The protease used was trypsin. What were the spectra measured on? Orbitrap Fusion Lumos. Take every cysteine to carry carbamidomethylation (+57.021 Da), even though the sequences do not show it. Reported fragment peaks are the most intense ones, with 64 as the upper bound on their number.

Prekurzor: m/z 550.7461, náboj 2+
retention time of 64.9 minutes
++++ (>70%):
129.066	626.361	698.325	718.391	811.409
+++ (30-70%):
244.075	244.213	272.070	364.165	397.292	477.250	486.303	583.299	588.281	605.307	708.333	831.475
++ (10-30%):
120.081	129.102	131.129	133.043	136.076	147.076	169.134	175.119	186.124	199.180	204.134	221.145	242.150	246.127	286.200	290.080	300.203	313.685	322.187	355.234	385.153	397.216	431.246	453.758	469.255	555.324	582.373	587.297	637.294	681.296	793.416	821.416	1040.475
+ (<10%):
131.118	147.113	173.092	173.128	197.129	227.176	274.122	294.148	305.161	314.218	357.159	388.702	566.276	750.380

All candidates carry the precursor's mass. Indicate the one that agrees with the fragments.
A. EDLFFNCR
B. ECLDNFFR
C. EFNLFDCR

Answer: B

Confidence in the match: very high, 99%
What each peak is: 120.081 [imm(F)]; 133.043 [imm(C(cam))]; 175.119 [y1]; 272.070 [b2-18]; 290.080 [b2]; 305.161 [y2-17]; 322.187 [y2]; 385.153 [b3-18]; 469.255 [y3]; 566.276 [y4-17]; 583.299 [y4]; 681.296 [y5-17]; 698.325 [y5]; 811.409 [y6]